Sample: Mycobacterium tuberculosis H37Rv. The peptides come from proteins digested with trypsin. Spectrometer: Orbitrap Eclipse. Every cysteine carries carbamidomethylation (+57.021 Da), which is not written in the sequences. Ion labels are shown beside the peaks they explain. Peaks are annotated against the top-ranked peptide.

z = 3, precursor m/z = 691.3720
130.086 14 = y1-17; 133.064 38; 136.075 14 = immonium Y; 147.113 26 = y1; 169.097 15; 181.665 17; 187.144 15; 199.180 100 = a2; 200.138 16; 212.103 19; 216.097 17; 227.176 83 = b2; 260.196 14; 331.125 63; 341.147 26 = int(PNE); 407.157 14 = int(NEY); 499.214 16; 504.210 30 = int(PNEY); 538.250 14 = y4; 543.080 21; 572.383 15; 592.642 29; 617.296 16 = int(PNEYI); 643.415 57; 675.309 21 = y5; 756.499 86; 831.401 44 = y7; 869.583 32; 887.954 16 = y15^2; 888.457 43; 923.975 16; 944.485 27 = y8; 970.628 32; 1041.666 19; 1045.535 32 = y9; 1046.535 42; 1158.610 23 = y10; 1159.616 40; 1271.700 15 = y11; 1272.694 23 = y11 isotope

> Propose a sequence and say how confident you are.
  LLAPNEYIITLGVHDFEK [99%]
Likely interfering peptide: TNDVAGDGTTTATILAQALIK (3+), giving 216.097 is b2, 260.196 is y2, 331.125 is b3, 643.415 is y6, 756.499 is y7, 869.583 is y8, 970.628 is y9, 1041.666 is y10